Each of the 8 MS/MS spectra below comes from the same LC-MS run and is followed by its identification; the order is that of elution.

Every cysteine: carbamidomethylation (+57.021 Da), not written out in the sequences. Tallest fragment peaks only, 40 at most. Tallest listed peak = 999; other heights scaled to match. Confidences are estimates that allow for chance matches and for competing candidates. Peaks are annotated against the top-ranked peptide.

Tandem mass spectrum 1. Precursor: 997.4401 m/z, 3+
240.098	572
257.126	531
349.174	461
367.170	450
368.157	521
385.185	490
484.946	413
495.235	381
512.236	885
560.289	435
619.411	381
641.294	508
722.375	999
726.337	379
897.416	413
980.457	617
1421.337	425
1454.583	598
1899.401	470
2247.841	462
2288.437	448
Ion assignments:
* 349.174 = y3 +SDK
* 512.236 = y4 +Y
* 722.375 = y6 +PI
* 980.457 = y8 +EE
* 257.126 = b2 +QQ
* 385.185 = b3 +Q
* 641.294 = b5 +QQ
* 897.416 = b7 +QQ
* 240.098 = b2-NH3
* 367.170 = b3-H2O
* 368.157 = b3-NH3
* 495.235 = b4-H2O
Ranking:
1. QQQQQQQQQQQQNDDEEEPIYSDK (confidence 90%)

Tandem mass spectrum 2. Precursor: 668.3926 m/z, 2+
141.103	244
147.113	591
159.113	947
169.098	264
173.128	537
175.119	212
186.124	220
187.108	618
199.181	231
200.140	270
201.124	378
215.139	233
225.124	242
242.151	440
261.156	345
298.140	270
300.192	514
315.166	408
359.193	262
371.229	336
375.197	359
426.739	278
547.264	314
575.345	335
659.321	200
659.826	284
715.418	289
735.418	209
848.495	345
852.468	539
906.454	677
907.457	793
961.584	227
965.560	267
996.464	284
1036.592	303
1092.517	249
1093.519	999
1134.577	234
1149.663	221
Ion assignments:
* 147.113 = y1 +K
* 261.156 = y2 +N
* 375.197 = y3 +N
* 715.418 = y6 +NLI
* 852.468 = y7 +H
* 426.739 = y7 2+
* 965.560 = y8 +L
* 1036.592 = y9 +A
* 1149.663 = y10 +I
* 575.345 = y10 2+
* 187.108 = b2 +SV
* 300.192 = b3 +I
* 371.229 = b4 +A
* 735.418 = b7 +LHN
* 848.495 = b8 +L
* 961.584 = b9 +I
* 169.098 = b2-H2O
* 159.113 = a2
Ranking:
1. SVIALHNLINNK (confidence 99%)

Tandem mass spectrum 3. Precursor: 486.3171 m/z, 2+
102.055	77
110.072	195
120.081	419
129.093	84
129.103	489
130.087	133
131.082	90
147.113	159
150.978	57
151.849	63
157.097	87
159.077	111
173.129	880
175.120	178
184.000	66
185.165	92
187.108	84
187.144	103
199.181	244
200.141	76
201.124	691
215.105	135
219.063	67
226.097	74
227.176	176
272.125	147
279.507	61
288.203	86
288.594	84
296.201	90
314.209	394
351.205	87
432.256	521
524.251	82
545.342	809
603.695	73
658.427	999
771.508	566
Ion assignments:
* 175.120 = y1 +R
* 288.203 = y2 +L
* 432.256 = y4 +GS
* 545.342 = y5 +L
* 658.427 = y6 +L
* 771.508 = y7 +I
* 201.124 = b2 +SL
* 314.209 = b3 +I
* 296.201 = b3-H2O
* 173.129 = a2
* 199.181 = internal LI-CO
* 227.176 = internal LI
Ranking:
1. SLILLGSLR (confidence 99%)

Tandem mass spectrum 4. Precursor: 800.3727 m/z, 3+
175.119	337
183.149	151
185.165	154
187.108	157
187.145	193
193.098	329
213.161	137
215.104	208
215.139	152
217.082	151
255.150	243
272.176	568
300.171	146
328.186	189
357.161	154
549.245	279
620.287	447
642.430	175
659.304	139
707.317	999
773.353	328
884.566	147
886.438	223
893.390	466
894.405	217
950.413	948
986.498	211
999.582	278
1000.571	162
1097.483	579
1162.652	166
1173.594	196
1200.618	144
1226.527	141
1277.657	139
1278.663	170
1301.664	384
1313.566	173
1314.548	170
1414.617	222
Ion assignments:
* 175.119 = y1 +R
* 549.245 = y4 +NME
* 620.287 = y5 +A
* 707.317 = y6 +S
* 893.390 = y7 +W
* 950.413 = y8 +G
* 1097.483 = y9 +F
* 1226.527 = y10 +E
* 1313.566 = y11 +S
* 1414.617 = y12 +T
* 215.139 = b2 +IT
* 773.353 = b7
* 886.438 = b8 +L
* 1173.594 = b11 +VTS
* 187.145 = a2
* 185.165 = internal VL-CO
* 213.161 = internal VL
* 217.082 = internal TD
* 357.161 = internal PCV
Ranking:
1. ITDSPCVLVTSEFGWSANMER (confidence 99%)

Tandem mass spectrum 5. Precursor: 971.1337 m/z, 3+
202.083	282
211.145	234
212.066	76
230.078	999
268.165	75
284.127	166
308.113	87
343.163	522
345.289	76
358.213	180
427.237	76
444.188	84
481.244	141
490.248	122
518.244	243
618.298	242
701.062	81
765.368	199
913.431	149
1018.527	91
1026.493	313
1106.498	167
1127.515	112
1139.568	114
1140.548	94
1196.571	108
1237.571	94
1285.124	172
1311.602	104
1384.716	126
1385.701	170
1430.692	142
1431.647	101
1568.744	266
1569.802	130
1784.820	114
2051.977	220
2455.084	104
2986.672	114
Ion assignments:
* 481.244 = y4
* 618.298 = y5 +H
* 765.368 = y6 +F
* 1139.568 = y9 +NLF
* 1311.602 = y11 +GD
* 1568.744 = y14 +GSL
* 1784.820 = y16 +TD
* 2051.977 = y19 +PGL
* 1026.493 = y19 2+
* 1106.498 = y20 2+ +C
* 1285.124 = y23 2+ +PIF
* 230.078 = b2 +ND
* 343.163 = b3 +I
* 1237.571 = y10-NH3
* 212.066 = b2-H2O
* 202.083 = a2
* 211.145 = internal IP
* 268.165 = internal PGL
* 358.213 = internal PIF
* 518.244 = internal PIFC
Ranking:
1. NDIPIFCPGLTDGSLGDNLFFHNYGK (confidence 90%)

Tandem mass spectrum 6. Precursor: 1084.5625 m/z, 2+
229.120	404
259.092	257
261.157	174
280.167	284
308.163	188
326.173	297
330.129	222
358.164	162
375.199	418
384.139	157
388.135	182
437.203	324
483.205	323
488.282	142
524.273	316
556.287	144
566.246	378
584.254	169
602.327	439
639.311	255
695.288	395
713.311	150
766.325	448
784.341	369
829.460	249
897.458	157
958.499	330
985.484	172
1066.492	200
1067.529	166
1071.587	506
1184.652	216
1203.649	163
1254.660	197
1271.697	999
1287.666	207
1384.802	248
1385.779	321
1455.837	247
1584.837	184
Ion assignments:
* 261.157 = y2 +NK
* 375.199 = y3 +N
* 488.282 = y4 +I
* 602.327 = y5 +N
* 829.460 = y7 +NI
* 958.499 = y8 +E
* 1071.587 = y9 +I
* 1184.652 = y10 +I
* 1271.697 = y11 +S
* 1384.802 = y12 +I
* 1455.837 = y13 +A
* 1584.837 = y14 +E
* 326.173 = b3 +EPV
* 584.254 = b5 +EE
* 713.311 = b6 +E
* 784.341 = b7 +A
* 1254.660 = y11-NH3
* 308.163 = b3-H2O
* 437.203 = b4-H2O
* 566.246 = b5-H2O
* 695.288 = b6-H2O
* 766.325 = b7-H2O
* 229.120 = internal VE
* 259.092 = internal EE
* 330.129 = internal EEA
* 358.164 = internal VEE
* 388.135 = internal EEE
Ranking:
1. EPVEEEAISIIENININNK (confidence 99%)

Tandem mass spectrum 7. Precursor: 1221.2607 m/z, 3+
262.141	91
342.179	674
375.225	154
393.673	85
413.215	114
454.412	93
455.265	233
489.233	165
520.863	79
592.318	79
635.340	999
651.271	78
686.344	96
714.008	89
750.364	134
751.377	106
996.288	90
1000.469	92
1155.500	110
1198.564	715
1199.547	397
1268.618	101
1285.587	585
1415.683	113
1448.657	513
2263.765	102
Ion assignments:
* 262.141 = y2 +DK
* 375.225 = y3 +L
* 635.340 = y5 +PY
* 750.364 = y6 +D
* 1000.469 = y8 +SY
* 1198.564 = y10 +PT
* 1285.587 = y11 +S
* 1448.657 = y12 +Y
* 342.179 = b3 +NNL
* 455.265 = b4 +I
* 1268.618 = b13
* 1415.683 = b14 +F
* 489.233 = internal DPYL
Ranking:
1. NNLIATGGNDGQLFITDIENLYSPTSYDPYLDK (confidence 90%)

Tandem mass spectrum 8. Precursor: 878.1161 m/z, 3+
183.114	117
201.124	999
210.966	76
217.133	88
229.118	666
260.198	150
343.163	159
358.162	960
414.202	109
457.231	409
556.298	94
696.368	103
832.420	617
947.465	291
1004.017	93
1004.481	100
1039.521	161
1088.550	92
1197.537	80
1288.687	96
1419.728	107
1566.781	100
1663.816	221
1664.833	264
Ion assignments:
* 260.198 = y2 +LK
* 696.368 = y5 +CYL
* 1288.687 = y10
* 1419.728 = y11 +M
* 1566.781 = y12 +F
* 1663.816 = y13 +P
* 832.420 = y13 2+
* 1088.550 = y18 2+
* 229.118 = b2 +DI
* 358.162 = b3 +E
* 457.231 = b4 +V
* 556.298 = b5 +V
* 201.124 = a2
* 343.163 = internal IND
* 414.202 = internal AIND
* 1664.833 = y13 isotope
Ranking:
1. DIEVVAINDPFMDLNHLCYLLK (confidence 90%)

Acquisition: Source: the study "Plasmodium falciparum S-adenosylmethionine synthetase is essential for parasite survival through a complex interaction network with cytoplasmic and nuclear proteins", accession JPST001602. Experimental condition: organism: Plasmodium falciparum; strain: NF54; extract: streptavidin pull-down of biotinylated proteins; method: nanoLC-MS/MS Orbitrap Exploris 480 DDA positive mode. Cleavage enzyme: trypsin. The method of fragmentation was HCD.